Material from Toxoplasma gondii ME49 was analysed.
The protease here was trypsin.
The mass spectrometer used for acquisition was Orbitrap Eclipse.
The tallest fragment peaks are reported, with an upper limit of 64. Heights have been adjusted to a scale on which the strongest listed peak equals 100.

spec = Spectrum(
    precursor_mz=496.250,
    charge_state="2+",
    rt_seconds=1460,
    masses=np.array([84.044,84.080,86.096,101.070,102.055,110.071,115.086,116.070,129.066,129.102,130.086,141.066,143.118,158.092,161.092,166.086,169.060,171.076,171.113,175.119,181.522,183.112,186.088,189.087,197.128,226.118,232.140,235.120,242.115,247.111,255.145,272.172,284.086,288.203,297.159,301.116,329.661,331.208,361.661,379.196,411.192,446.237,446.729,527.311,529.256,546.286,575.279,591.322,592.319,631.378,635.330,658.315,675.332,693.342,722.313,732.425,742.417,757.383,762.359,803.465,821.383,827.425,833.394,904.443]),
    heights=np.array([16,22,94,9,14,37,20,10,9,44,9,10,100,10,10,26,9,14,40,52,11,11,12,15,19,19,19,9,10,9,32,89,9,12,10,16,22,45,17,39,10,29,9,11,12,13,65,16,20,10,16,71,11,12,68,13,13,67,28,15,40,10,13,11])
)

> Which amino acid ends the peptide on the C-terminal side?
Arginine, i.e. R.

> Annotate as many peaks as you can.
y1 +R	175.119
y2 +G	232.140
y3 +V	331.208
y4 +D	446.237
y5 +E	575.279
y6 +M[+15.9949]	722.313
y6^2	361.661
y7 +V	821.383
y7^2	411.192
b2 +GI	171.113
y1-17	158.092
y6-64	658.315
y6-64^2	329.661
y7-64	757.383
y7-64^2	379.196
a2	143.118
imm(E-18)	84.044
imm(L/I)	86.096
imm(E)	102.055

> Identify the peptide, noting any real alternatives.
* GIVM[+15.9949]EDVGR [firm]
Probably co-isolated: IDKPQAASEEELR, charge 3, m/z 495.92; its peaks: y2 288.203, y4 546.286, y5 675.332, y6 762.359, y7 833.394